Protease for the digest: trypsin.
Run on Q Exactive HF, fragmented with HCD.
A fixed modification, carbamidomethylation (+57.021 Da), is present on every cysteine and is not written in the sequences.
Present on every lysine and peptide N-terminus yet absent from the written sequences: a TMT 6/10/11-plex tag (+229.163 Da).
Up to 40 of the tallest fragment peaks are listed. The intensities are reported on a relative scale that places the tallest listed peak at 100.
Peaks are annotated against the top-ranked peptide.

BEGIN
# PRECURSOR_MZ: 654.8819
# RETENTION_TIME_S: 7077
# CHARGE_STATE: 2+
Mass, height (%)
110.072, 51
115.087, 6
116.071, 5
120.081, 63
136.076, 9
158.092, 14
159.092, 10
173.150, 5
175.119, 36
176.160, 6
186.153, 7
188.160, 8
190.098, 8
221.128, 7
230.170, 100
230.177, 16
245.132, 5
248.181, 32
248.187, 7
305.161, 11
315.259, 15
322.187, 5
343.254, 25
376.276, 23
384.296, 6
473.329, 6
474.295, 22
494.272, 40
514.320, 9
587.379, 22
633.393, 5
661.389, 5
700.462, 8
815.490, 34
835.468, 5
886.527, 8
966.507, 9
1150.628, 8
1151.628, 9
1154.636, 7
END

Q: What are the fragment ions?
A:
mz,ion
120.081,imm. F
158.092,y1-NH3
175.119,y1
230.170,whole tag
245.132,internal-ML
305.161,y2-NH3
315.259,a1
322.187,y2
343.254,b1
474.295,b2
494.272,y4
587.379,b3
700.462,b4
815.490,b5
835.468,y7
886.527,b6
966.507,y8

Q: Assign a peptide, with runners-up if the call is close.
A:
  LMLLDATFR	0.99

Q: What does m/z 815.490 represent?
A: m/z 815.490, ion b5, the first 5 residues (LMLLD), charge 1+.

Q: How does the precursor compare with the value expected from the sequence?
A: Calculation gives m/z 654.8810, hence an error of +1.4 ppm.

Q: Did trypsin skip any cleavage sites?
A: No missed cleavages.

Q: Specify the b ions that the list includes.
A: b1, b2, b3, b4, b5 and b6.